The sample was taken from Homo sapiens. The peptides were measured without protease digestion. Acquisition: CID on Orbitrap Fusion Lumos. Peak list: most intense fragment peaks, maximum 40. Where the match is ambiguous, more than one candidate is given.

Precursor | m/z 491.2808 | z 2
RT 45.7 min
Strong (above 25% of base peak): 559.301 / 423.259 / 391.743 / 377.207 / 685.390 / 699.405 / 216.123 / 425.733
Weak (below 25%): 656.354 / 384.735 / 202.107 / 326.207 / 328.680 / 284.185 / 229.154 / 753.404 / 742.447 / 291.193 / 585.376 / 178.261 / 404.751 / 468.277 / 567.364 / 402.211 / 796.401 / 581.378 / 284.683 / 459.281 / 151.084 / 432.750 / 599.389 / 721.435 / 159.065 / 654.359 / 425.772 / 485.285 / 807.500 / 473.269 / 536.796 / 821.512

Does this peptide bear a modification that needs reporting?
Yes. Modification(s): oxidation on M1.

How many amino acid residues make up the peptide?
9 amino acid residues.

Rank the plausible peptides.
M(+15.99)IRAAPPPL
How sure: 0.99
Alternatives: -

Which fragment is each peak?
y_2 at 229.154, y_3 at 326.207, b_6^2 at 328.680, b_7^2 at 377.207, y_4 at 423.259, b_8^2 at 425.733, p-CH4SO^2 at 459.281, b_5 at 559.301, b_6 at 656.354, y_7 at 721.435, b_7 at 753.404

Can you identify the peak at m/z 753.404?
That peak, m/z 753.404, is b_7: the first 7 residues (MIRAAPP), charge 1+.

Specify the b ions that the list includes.
b5, b6, b7 and b8.

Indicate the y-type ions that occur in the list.
y2, y3, y4 and y7.

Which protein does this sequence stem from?
Lysosomal protective protein (CTSA, P10619), residues 1 to 9.